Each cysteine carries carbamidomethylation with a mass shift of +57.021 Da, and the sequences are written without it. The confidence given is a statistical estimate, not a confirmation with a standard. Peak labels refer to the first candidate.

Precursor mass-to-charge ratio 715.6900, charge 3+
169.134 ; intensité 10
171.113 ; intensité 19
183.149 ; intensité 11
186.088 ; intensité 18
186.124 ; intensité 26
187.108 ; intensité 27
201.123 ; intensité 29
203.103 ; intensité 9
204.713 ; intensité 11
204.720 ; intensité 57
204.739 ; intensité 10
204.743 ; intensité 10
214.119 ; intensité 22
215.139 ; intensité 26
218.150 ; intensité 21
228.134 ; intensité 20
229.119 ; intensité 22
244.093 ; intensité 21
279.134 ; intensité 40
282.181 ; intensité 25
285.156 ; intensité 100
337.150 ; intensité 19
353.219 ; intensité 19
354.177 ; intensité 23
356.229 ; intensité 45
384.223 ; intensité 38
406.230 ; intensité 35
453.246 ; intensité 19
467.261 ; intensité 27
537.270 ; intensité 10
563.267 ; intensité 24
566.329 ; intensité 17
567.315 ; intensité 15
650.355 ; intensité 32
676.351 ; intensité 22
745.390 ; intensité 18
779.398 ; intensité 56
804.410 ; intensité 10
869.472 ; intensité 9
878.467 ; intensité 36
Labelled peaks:
779.398 → y7
878.467 → y8
406.230 → y4
650.355 → y6
201.123 → y2-NH3
215.139 → b2
244.093 → ADG internal
218.150 → y2
228.134 → GAV internal
537.270 → y5
Possible peptides: {"ITGSHTEINADGAVELMTSAK": 0.90}
Chemical formula: C89H149N25O34S
Theoretical neutral mass: 2144.0419 Da
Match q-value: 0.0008
Measured neutral mass: 2144.048 Da
Residues the ladder does not order: I1-T2, G3-A13, T18-S19, A20-K21

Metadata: Enzyme used for proteolysis: trypsin. The peptides were measured on Q Exactive.